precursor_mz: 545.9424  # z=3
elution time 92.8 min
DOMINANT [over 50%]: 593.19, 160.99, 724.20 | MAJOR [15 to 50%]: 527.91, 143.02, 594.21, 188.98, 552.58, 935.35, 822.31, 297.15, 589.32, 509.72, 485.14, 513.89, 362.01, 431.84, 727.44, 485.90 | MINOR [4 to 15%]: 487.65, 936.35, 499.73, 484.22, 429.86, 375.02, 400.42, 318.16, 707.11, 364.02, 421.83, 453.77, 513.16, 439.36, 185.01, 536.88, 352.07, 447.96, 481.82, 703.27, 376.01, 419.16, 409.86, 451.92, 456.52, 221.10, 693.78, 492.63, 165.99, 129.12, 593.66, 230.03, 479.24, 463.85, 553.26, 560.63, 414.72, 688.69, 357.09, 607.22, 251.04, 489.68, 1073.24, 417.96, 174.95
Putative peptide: STFDLHLTQPGTYR [0.99]
Mods: none; Elemental formula: C73H110N20O23; Calculated mass: 1634.8053 Da; Error: +0.1 ppm; Cleavages seen: 6 of 13; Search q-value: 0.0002; Source protein: ABC-type transporter, periplasmic component (H16_B2502, Q0JY90); Protein positions: 96-109; Order taken from the database: S1-T2, F3-L5, T8-Q9, P10-Y13
Marked peaks:
| m/z | ion |
|---|---|
| 174.95 | y1 |
| 593.19 | y5 |
| 822.31 | y7 |
| 935.35 | y8 |
| 536.88 | y9^2+ |
| 724.20 | y12^2+ |
| 188.98 | b2 |
| 703.27 | y6-18 |
| 527.91 | y9-18^2+ |
| 160.99 | a2 |
| 936.35 | y8 M+1 |

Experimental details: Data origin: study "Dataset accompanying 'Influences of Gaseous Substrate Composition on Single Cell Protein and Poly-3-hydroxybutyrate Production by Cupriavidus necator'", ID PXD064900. The biological source of the sample is Cupriavidus necator H16. Sample conditions: strain: H16 (ATCC 17699); material: cell pellet; medium: defined minimal medium DSM 55 modified. Protein cleavage by trypsin. The instrument in this experiment was Orbitrap Fusion Lumos. Fragment masses are of low resolution, good to about 0.5 m/z.